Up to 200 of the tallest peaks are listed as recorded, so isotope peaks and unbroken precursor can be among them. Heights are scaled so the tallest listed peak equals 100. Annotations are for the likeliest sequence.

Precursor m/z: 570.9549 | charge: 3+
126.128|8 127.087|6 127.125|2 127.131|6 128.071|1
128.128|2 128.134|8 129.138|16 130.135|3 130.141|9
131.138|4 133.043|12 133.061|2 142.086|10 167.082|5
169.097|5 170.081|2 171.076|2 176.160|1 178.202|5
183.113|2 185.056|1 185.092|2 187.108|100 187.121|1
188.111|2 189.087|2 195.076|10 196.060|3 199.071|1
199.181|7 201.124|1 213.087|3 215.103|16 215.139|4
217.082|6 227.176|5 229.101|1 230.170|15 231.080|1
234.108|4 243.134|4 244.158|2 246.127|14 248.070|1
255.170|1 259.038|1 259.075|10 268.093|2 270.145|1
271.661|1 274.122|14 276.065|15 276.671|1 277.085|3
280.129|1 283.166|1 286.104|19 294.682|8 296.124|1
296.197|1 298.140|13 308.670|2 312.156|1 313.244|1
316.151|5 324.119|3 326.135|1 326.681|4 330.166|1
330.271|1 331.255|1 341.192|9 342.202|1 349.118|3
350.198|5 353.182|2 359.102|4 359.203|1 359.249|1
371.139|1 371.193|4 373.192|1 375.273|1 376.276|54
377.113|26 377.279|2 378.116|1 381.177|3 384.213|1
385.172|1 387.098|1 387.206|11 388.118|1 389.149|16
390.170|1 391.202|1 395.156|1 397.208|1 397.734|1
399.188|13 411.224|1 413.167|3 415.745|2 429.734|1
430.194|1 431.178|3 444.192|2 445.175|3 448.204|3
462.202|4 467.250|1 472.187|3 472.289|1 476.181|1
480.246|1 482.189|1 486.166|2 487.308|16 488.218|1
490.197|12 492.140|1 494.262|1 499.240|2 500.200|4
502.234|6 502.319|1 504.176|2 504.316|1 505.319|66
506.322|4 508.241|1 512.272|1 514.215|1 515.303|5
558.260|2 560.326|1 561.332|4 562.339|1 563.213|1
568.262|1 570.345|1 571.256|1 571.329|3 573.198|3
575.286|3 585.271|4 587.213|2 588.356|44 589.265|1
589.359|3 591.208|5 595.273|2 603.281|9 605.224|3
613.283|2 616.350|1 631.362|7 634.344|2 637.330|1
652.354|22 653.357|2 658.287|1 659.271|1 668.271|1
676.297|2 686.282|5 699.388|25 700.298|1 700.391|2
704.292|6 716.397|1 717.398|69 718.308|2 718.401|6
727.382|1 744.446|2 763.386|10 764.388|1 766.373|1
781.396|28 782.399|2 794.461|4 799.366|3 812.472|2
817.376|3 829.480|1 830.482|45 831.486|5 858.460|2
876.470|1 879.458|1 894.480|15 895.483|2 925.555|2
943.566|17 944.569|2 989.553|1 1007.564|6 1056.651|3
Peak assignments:
| m/z | ion |
|---|---|
| 376.276 | y1+ +K[TMT6plex] |
| 505.319 | y2+ +E |
| 652.354 | y3+ +M[Oxidation] |
| 326.681 | y3++ |
| 781.396 | y4+ +E |
| 391.202 | y4++ |
| 894.480 | y5+ +I |
| 1007.564 | y6+ +L |
| 215.103 | b2+ +DV |
| 316.151 | b3+ +T |
| 431.178 | b4+ +D |
| 591.208 | b5+ +C[Carbamidomethyl] |
| 704.292 | b6+ +L |
| 817.376 | b7+ +L |
| 359.249 | y1-NH3+ |
| 487.308 | y2-H2O+ |
| 244.158 | y2-H2O++ |
| 588.356 | y3-CH4SO+ |
| 634.344 | y3-H2O+ |
| 294.682 | y3-CH4SO++ |
| 717.398 | y4-CH4SO+ |
| 763.386 | y4-H2O+ |
| 359.203 | y4-CH4SO++ |
| 830.482 | y5-CH4SO+ |
| 876.470 | y5-H2O+ |
| 943.566 | y6-CH4SO+ |
| 989.553 | y6-H2O+ |
| 1056.651 | y7-CH4SO+ |
| 298.140 | b3-H2O+ |
| 413.167 | b4-H2O+ |
| 573.198 | b5-H2O+ |
| 686.282 | b6-H2O+ |
| 799.366 | b7-H2O+ |
| 187.108 | a2+ |
| 563.213 | a5+ |
| 676.297 | a6+ |
| 359.102 | internal-TDC[Carbamidomethyl]-H2O |
| 377.113 | internal-TDC[Carbamidomethyl] |
| 387.206 | internal-C[Carbamidomethyl]LL |
| 389.149 | internal-DC[Carbamidomethyl]L |
| 390.170 | internal-IEM[Oxidation] |
| 476.181 | internal-VTDC[Carbamidomethyl] |
| 490.197 | internal-TDC[Carbamidomethyl]L |
| 502.234 | internal-DC[Carbamidomethyl]LL |
| 133.043 | immonium C(cam) |
| 230.170 | cleaved tag |
| 126.128 | tag reporter |
| 127.125 | tag reporter |
| 127.131 | tag reporter |
| 128.128 | tag reporter |
| 128.134 | tag reporter |
| 129.138 | tag reporter |
| 130.135 | tag reporter |
| 130.141 | tag reporter |
| 131.138 | tag reporter |
| 188.111 | a2+ M+1 |
| 377.279 | y1+ M+1 |
| 378.116 | internal-TDC[Carbamidomethyl] M+1 |
| 506.322 | y2+ M+1 |
| 589.359 | y3-CH4SO+ M+1 |
| 653.357 | y3+ M+1 |
| 718.401 | y4-CH4SO+ M+1 |
| 764.388 | y4-H2O+ M+1 |
| 782.399 | y4+ M+1 |
| 831.486 | y5-CH4SO+ M+1 |
| 895.483 | y5+ M+1 |
| 944.569 | y6-CH4SO+ M+1 |
Best match: DVTDC[Carbamidomethyl]LLIEM[Oxidation]EK[TMT6plex]
Estimated confidence: 99%
Next best: nothing close
Formula: C69[13C]4H124N15[15N]O26S2 | Precursor mass error: +0.6 ppm | Share of listed intensity explained: 66% | Order not fixed by the main ion series: D1-V2

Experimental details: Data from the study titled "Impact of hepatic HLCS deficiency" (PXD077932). The sample under study is from Mus musculus. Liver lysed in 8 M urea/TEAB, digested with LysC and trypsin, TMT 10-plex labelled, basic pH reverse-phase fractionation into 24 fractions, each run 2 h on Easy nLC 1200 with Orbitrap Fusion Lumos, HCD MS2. Experimental condition: run type: fraction series; material: liver; genotype: Hlcs floxed; time: 24 h fasted; tmt mix: eGFP-injected control and iCre-injected Hlcs liver knockout; fraction: 9. Digestion was done with trypsin. Recorded with HCD fragmentation (instrument: Orbitrap Fusion Lumos).